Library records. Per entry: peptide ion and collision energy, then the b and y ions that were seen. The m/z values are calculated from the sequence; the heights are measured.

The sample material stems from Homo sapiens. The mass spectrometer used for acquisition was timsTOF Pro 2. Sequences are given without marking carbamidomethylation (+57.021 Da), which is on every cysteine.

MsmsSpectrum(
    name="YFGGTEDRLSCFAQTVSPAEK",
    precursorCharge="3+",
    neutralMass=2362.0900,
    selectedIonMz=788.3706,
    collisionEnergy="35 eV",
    peaks=[
    (531.2773,100,"y5"),
    (752.8299,64,"b13^2"),
    (717.3113,58,"b12^2"),
    (731.3934,50,"y7"),
    (1100.5206,49,"y20^2"),
    (444.2453,48,"y4"),
    (816.8592,45,"b14^2"),
    (520.2458,44,"b9^2"),
    (463.7038,42,"b8^2"),
    (368.1605,41,"b3"),
    (630.3457,40,"y6"),
    (1026.9863,40,"y19^2"),
    (619.2977,37,"y11^2"),
    (867.3831,36,"b15^2"),
    (465.7482,35,"y9^2"),
    (1077.5575,32,"y10"),
    (797.4063,28,"y14^2"),
    (854.9198,28,"y15^2"),
    (425.1819,27,"b4"),
    (930.4891,26,"y9"),
    (526.2296,23,"b5"),
    (1286.5470,22,"b11"),
    (919.4411,21,"y16^2"),
    (311.1390,19,"b2"),
    (770.2991,18,"b7"),
    (1632.7111,17,"b14"),
    (1504.6526,16,"b13"),
    (1126.5164,14,"b10"),
    (1039.4844,12,"b9"),
    (859.4520,10,"y8"),
    (998.4756,7,"y18^2"),
    (1237.5881,4,"y11")
]
)

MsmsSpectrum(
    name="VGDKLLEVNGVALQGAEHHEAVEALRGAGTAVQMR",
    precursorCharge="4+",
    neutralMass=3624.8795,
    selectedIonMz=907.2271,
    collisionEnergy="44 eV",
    peaks=[
    (1251.6351,100,"y24^2"),
    (434.2180,77,"y3"),
    (400.2191,61,"b4"),
    (854.4982,55,"b8"),
    (513.3031,52,"b5"),
    (626.3872,52,"b6"),
    (829.9358,50,"y16^2"),
    (1025.5626,49,"b10"),
    (898.4652,38,"y17^2"),
    (1308.7522,34,"b13"),
    (968.5411,29,"b9")
]
)

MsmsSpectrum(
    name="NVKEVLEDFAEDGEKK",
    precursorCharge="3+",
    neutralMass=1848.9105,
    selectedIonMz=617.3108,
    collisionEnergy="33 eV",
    peaks=[
    (464.2427,100,"b8^2"),
    (705.3414,70,"y6"),
    (923.4469,67,"y8"),
    (461.2718,65,"y4"),
    (576.2988,55,"y5"),
    (683.4086,52,"b6"),
    (754.8594,48,"y13^2"),
    (776.3785,39,"y7"),
    (570.3246,36,"b5"),
    (927.4782,29,"b8"),
    (275.2078,16,"y2")
]
)

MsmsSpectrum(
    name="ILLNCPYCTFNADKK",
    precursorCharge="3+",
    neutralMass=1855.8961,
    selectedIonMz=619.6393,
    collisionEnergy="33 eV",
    peaks=[
    (702.3077,100,"y11^2"),
    (622.2924,88,"y10^2"),
    (573.7661,71,"y9^2"),
    (275.2078,70,"y2"),
    (492.2344,64,"y8^2"),
    (722.3832,61,"y6"),
    (872.4133,55,"y14^2"),
    (614.3331,52,"b5"),
    (874.4492,52,"b7"),
    (983.4615,51,"y8"),
    (823.4308,48,"y7"),
    (759.3292,48,"y12^2"),
    (461.2718,45,"y4"),
    (1403.6083,39,"y11"),
    (1146.5248,35,"y9"),
    (390.2347,33,"y3"),
    (1243.5776,33,"y10"),
    (1517.6511,33,"y12"),
    (815.8713,33,"y13^2"),
    (575.3148,23,"y5"),
    (711.3858,17,"b6")
]
)

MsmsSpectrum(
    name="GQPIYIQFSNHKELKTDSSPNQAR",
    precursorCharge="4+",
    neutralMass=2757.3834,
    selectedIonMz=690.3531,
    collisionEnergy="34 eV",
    peaks=[
    (608.8177,100,"y11^2"),
    (1182.0906,78,"y20^2"),
    (488.2576,73,"y4"),
    (800.4301,72,"b7"),
    (975.4490,67,"y9"),
    (488.2281,66,"y9^2"),
    (374.2146,58,"y3"),
    (552.2756,57,"y10^2"),
    (979.9875,52,"y17^2"),
    (1044.0315,51,"b18^2"),
    (805.9159,48,"y14^2"),
    (1087.5475,47,"b19^2"),
    (874.4013,46,"y8"),
    (283.1401,46,"b3"),
    (1216.6281,44,"y11"),
    (906.4534,41,"y16^2"),
    (1044.0168,40,"y18^2"),
    (672.3423,37,"y6"),
    (1100.5588,34,"y19^2"),
    (585.3104,31,"y5"),
    (759.3744,23,"y7"),
    (1345.6707,12,"y12"),
    (673.3389,9,"y12^2"),
    (1103.5439,6,"y10")
]
)

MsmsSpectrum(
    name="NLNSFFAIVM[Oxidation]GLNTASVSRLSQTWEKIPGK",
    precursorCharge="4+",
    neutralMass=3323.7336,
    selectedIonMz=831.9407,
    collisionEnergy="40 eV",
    peaks=[
    (1001.5394,100,"y18^2"),
    (1210.5925,71,"b11"),
    (944.5180,53,"y17^2"),
    (1058.0814,48,"y19^2"),
    (1006.5356,44,"b9"),
    (1301.7047,26,"y24^2"),
    (1323.6765,23,"b12")
]
)

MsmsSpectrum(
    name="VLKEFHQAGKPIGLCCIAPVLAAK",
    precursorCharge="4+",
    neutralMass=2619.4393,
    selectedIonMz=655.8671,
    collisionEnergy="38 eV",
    peaks=[
    (598.3923,100,"y6"),
    (669.4294,54,"y7"),
    (299.6998,53,"y6^2"),
    (402.2711,45,"y4"),
    (289.1870,42,"y3"),
    (741.9122,40,"y14^2"),
    (335.2183,38,"y7^2"),
    (942.5441,38,"y9"),
    (501.3395,37,"y5"),
    (636.8438,36,"y12^2"),
    (703.4012,30,"b13^2"),
    (782.5134,29,"y8"),
    (834.4704,28,"y16^2"),
    (341.2547,27,"b3"),
    (839.9585,27,"b15^2"),
    (1012.0344,26,"b18^2"),
    (674.8904,25,"b12^2"),
    (470.2973,25,"b4"),
    (953.5203,25,"b8"),
    (754.4246,24,"b6"),
    (882.4832,23,"b7"),
    (759.9432,23,"b14^2"),
    (617.3657,22,"b5"),
    (919.9738,22,"b16^2"),
    (1138.6367,22,"b10"),
    (869.9890,21,"y17^2"),
    (551.7910,21,"y10^2"),
    (1010.5418,20,"b9"),
    (1235.6896,20,"b11"),
    (1348.7736,19,"b12"),
    (976.5159,18,"b17^2"),
    (1102.5747,16,"y10"),
    (618.3484,11,"b11^2"),
    (1272.6803,10,"y12"),
    (1215.6588,8,"y11"),
    (934.0182,7,"y18^2"),
    (1482.8171,5,"y14")
]
)

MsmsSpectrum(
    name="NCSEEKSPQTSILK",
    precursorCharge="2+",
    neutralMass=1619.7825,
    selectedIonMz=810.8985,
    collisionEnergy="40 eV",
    peaks=[
    (491.1555,100,"b4"),
    (748.2930,89,"b6"),
    (873.5040,88,"y8"),
    (362.1129,71,"b3"),
    (1130.6416,64,"y10"),
    (1001.5990,63,"y9"),
    (275.0808,56,"b2"),
    (561.3607,53,"y5"),
    (835.3251,53,"b7"),
    (1346.7162,52,"y12"),
    (620.1981,48,"b5"),
    (689.4192,48,"y6"),
    (260.1969,35,"y2"),
    (1361.6002,35,"b12"),
    (786.4720,31,"y7"),
    (1161.4841,25,"b10"),
    (460.3130,9,"y4")
]
)

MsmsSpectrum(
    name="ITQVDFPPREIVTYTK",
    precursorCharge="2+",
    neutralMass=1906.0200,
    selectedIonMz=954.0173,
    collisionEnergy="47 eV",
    peaks=[
    (704.3614,100,"b6"),
    (1395.7631,81,"b12"),
    (1203.6732,69,"y10"),
    (512.2715,64,"y4"),
    (611.3399,62,"y5"),
    (1564.8369,52,"y13"),
    (1465.7686,45,"y12"),
    (1350.7416,37,"y11")
]
)

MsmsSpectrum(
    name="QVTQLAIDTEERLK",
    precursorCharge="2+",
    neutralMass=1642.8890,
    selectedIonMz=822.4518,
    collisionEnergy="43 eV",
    peaks=[
    (890.4578,100,"y7"),
    (1187.6631,90,"y10"),
    (416.2980,83,"y3"),
    (570.3246,81,"b5"),
    (457.2405,74,"b4"),
    (775.4308,70,"y6"),
    (545.3406,68,"y4"),
    (641.3617,67,"b6"),
    (869.4727,59,"b8"),
    (1003.5419,59,"y8"),
    (1074.5790,57,"y9"),
    (754.4457,55,"b7"),
    (1315.7216,55,"y11"),
    (1515.8376,50,"y13"),
    (1384.7067,49,"b12"),
    (674.3832,39,"y5"),
    (1416.7693,38,"y12")
]
)

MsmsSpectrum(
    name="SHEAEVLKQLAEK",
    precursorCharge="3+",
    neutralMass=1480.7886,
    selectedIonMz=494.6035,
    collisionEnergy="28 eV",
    peaks=[
    (564.8348,100,"y10^2"),
    (716.4301,91,"y6"),
    (464.7949,82,"y8^2"),
    (358.7187,73,"y6^2"),
    (554.2205,69,"b5"),
    (668.3488,64,"b12^2"),
    (629.3561,62,"y11^2"),
    (354.1408,59,"b3"),
    (347.1925,54,"y3"),
    (225.0982,51,"b2"),
    (766.3730,48,"b7"),
    (588.3351,45,"y5"),
    (415.2607,41,"y7^2"),
    (894.4680,38,"b8"),
    (603.8275,36,"b11^2"),
    (460.2766,35,"y4"),
    (568.3090,33,"b10^2"),
    (425.1779,32,"b4"),
    (928.5826,28,"y8"),
    (653.2889,28,"b6"),
    (829.5142,27,"y7"),
    (511.7669,25,"b9^2"),
    (1057.6252,5,"y9")
]
)

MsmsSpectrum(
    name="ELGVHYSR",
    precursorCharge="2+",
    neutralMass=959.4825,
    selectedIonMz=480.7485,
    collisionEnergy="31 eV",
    peaks=[
    (425.2143,100,"y3"),
    (562.2732,80,"y4"),
    (718.3631,66,"y6"),
    (262.1510,48,"y2"),
    (699.3461,43,"b6"),
    (661.3416,36,"y5"),
    (786.3781,27,"b7"),
    (831.4471,26,"y7")
]
)